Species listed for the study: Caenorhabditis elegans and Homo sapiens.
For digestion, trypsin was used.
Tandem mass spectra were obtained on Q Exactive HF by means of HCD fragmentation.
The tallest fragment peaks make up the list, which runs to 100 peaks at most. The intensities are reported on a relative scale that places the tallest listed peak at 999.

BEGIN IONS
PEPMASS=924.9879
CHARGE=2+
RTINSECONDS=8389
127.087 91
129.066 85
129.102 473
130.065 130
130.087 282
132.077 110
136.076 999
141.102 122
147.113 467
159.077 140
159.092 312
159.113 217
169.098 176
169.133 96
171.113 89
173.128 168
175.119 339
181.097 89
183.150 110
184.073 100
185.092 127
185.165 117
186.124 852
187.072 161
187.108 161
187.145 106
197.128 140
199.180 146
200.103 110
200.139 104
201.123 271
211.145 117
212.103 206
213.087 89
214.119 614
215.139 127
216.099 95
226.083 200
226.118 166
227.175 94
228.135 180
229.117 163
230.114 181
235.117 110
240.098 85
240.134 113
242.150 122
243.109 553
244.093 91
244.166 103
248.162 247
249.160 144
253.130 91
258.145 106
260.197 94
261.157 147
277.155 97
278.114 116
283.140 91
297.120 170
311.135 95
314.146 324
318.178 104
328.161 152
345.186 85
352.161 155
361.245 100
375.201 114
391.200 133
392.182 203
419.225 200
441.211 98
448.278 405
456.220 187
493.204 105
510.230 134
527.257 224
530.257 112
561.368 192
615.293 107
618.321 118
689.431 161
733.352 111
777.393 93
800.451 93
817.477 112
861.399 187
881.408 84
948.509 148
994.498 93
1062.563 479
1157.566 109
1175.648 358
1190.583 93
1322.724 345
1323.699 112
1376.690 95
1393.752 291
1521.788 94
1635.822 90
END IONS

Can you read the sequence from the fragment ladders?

The precursor at m/z 924.9879, charge 2+, has a neutral mass of 1847.961 Da.

y fragments, read from the C-terminus, starting with one water and one proton (19.018):
y1 147.113: +128.095 = K
y2 248.162: +101.049 = T
y3 361.245: +113.083 = L/I
y4 448.278: +87.033 = S
y5 561.368: +113.090 = L/I
y6 689.431: +128.063 = Q
y7 817.477: +128.046 = Q
y8 948.509: +131.032 = M
y9 1062.563: +114.054 = N
y10 1175.648: +113.085 = L/I
y11 1322.724: +147.076 = F
y12 1393.752: +71.028 = A
Going from the last y ion to the whole peptide (MH+): 455.22 = an unresolved gap

We read the b series from the N-terminus, starting from a proton (1.007):
b2 214.119: +213.112 = possibly G + R, or N + V (order not shown)
b3 328.161: +114.042 = N
b4 456.220: +128.059 = Q
b5 527.257: +71.037 = A

These singly charged ions give only part of the sequence: <213.112>NQAFLNMQQLSLTK. L is written for L/I.

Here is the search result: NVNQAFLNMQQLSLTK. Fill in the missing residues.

The gap of 213.112 is NV, calculated 213.111.
The peptide's calculated mass is 1847.956 Da.

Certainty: near certain, 99%
Ions assigned:
  129.102 y1-H2O
  130.087 y1-NH3
  147.113 y1
  186.124 a2
  214.119 b2
  248.162 y2
  311.135 b3-NH3
  314.146 internal NQA
  328.161 b3
  361.245 y3
  375.201 internal FLN
  448.278 y4
  456.220 b4
  510.230 b5-NH3
  527.257 b5
  561.368 y5
  689.431 y6
  800.451 y7-NH3
  817.477 y7
  948.509 y8
  1062.563 y9
  1175.648 y10
  1322.724 y11
  1393.752 y12